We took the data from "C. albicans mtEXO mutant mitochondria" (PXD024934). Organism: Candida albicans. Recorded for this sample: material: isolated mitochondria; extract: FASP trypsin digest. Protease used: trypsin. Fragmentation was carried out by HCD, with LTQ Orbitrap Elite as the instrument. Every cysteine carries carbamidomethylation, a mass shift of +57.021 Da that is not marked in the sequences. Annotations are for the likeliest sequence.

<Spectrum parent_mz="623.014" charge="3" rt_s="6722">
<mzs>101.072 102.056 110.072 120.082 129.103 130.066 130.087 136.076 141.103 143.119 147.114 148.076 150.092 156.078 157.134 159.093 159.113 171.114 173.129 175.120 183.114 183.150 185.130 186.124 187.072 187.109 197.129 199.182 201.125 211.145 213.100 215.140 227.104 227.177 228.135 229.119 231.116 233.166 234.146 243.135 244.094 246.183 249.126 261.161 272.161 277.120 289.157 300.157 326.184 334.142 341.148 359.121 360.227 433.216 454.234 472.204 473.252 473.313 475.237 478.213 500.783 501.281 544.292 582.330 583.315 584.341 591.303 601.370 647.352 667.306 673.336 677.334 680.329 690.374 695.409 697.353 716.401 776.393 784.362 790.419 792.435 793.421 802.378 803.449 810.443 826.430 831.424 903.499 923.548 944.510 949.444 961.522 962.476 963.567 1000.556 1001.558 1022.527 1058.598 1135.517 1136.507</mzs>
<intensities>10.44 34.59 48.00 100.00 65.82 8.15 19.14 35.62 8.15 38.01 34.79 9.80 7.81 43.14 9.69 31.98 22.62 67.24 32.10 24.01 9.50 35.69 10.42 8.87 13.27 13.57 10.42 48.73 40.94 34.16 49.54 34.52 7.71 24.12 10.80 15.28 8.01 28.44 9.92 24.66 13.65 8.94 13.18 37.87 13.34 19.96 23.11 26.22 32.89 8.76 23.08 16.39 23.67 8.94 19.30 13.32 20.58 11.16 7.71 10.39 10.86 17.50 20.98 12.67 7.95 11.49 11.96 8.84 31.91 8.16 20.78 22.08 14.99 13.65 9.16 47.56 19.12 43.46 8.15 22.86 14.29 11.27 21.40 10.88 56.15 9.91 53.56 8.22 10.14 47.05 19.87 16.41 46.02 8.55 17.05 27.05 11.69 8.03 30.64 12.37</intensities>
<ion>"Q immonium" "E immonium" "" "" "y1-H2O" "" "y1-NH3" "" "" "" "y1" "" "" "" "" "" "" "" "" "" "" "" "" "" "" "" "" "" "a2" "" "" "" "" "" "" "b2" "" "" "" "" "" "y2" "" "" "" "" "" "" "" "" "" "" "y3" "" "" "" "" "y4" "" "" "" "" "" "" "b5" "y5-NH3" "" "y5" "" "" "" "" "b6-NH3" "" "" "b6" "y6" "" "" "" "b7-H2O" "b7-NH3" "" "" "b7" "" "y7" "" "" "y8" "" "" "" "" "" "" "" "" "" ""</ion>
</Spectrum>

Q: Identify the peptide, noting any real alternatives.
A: DLKPENLLLDDQLNVK [99%]

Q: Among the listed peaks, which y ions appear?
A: y1, y2, y3, y4, y5, y6, y7 and y8.

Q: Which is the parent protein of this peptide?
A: Carbon catabolite-derepressing protein kinase (SNF1, P52497), residues 175 to 190; it is shared, with other genes numbering 1.